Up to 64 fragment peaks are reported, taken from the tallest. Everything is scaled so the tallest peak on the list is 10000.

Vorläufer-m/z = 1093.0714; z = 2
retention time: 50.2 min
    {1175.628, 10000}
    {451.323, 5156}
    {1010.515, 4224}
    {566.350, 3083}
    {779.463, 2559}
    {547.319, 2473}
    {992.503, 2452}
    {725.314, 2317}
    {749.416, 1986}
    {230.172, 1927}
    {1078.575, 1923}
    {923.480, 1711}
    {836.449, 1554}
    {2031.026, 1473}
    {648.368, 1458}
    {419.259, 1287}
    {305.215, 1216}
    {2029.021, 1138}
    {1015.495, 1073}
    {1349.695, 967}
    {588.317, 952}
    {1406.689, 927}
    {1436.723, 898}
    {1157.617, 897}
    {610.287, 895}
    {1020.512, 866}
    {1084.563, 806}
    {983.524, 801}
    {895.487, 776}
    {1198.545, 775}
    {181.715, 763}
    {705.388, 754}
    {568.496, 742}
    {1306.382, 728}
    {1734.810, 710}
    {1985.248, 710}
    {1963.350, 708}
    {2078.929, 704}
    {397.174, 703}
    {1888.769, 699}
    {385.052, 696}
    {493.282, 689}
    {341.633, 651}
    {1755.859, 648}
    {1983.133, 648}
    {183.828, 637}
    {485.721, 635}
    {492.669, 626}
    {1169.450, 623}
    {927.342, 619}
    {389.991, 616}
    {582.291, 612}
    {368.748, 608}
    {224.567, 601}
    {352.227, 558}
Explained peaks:
y8	1175.628
y1	451.323
b7	1010.515
y2	566.350
y4	779.463
b2	547.319
b7-H2O	992.503
b4	749.416
y7	1078.575
b6	923.480
b5	836.449
b3	648.368
b1	419.259
tag ion	305.215
y10	1349.695
y8++	588.317
b11	1406.689
y11	1436.723
y8-H2O	1157.617
int(PPSDNV)	610.287
parent-NH3++	1084.563
a6	895.487
b14	1734.810
int(PPSD)	397.174
Match: (+304.21)-NQTTSSSPPSDNVDK(+304.21)
Reliability: 0.99
Formula: C78[13C]14H151N21[15N]4O35
Theoretical neutral mass: 2184.1156 Da
Precursor mass error: +5.8 ppm
Explained intensity: 66%
Cleavages seen: 11 of 14
Source protein: TRPM8 channel-associated factor 1 (Tcaf1, Q8BNE1)
Residues: 854-868
Protein's organism: Mus musculus
Precursor neutral mass: 2184.128 Da

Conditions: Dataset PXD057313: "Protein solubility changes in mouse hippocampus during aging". This one is from Mus musculus. The sample: run type: fraction series; material: hippocampus; fraction: 27. Digestion protease: trypsin. Spectra from Orbitrap Exploris 480, fragmentation method HCD.